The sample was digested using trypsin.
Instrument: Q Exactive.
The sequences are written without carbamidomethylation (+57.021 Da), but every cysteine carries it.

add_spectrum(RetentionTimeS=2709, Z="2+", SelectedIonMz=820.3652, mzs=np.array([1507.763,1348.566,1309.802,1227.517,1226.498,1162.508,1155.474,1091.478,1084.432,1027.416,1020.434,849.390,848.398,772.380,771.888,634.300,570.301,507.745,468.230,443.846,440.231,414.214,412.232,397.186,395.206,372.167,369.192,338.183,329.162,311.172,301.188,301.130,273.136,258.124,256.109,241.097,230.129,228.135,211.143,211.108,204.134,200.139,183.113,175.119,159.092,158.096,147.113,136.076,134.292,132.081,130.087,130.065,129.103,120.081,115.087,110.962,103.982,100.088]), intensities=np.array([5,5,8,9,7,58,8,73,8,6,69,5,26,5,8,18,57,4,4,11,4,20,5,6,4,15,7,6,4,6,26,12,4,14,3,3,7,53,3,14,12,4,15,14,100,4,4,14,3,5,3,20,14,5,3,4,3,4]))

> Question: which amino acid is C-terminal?
Arginine, R.

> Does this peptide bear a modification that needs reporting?
Yes. To report: oxidation on M14.

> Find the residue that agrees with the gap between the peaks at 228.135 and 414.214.
Observed difference: 186.079. Matching residue: tryptophan (W). Residue mass: 186.079.

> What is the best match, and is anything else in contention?
1) LNWAAGDYDGTGPM(+15.99)R, 0.99

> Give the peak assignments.
136.076 (immonium Y), 159.092 (immonium W), 175.119 (y1), 200.139 (a2), 211.108 (b2-NH3), 228.135 (b2), 329.162 (int(WAA)), 372.167 (int(NWA)), 397.186 (b3-NH3), 412.232 (y4-CH4SO), 414.214 (b3), 468.230 (b4-NH3), 570.301 (y6-CH4SO), 634.300 (y6), 1020.434 (y10-CH4SO), 1027.416 (y9), 1084.432 (y10), 1091.478 (y11-CH4SO), 1155.474 (y11), 1162.508 (y12-CH4SO), 1226.498 (y12)

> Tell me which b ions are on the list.
b2 and b3.